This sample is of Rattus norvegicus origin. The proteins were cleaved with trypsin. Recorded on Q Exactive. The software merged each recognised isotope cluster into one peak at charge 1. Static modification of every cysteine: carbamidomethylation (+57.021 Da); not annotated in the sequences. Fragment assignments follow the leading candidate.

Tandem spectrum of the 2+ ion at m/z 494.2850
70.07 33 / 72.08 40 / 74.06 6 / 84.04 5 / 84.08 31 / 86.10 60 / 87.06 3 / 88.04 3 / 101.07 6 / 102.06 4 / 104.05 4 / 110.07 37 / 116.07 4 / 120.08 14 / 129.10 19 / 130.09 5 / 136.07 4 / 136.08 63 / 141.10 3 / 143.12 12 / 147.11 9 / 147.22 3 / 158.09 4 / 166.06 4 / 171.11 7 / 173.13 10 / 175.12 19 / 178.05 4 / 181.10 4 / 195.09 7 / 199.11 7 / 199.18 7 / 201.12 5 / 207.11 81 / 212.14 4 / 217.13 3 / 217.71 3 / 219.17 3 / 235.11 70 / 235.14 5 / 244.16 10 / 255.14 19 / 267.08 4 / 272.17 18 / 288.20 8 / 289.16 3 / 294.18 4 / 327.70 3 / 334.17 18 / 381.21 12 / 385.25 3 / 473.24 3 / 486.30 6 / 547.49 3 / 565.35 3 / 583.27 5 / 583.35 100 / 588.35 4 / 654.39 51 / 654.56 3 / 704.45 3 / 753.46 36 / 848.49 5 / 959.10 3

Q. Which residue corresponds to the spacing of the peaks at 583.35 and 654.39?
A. Difference 71.04, in line with alanine (A) (residue mass 71.04).

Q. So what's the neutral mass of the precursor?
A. Using (m/z − 1.00728) × 2, the mass is 986.555 Da.

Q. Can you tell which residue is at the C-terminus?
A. Arginine (R)

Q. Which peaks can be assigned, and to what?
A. 70.07 -> imm(P), 72.08 -> imm(V), 74.06 -> imm(T), 86.10 -> imm(L/I), 136.08 -> imm(Y), 143.12 -> int. VA-CO, 158.09 -> y1-NH3, 171.11 -> int. VA, 175.12 -> y1, 181.10 -> int. PT-H2O, 199.11 -> int. PT, 207.11 -> a2, 235.11 -> b2, 235.14 -> y4-NH3++, 255.14 -> y2-NH3, 272.17 -> y2, 327.70 -> y6++, 334.17 -> b3, 385.25 -> y3, 486.30 -> y4, 565.35 -> y5-H2O, 583.35 -> y5, 654.39 -> y6, 753.46 -> y7

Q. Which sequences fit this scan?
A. AYVAPTIPR
Confidence: very high, 99%

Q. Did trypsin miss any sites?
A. The peptide contains none.

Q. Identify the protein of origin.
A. Protein phosphatase 1 regulatory subunit 12A (Ppp1r12a, Q10728), residues 495 to 503.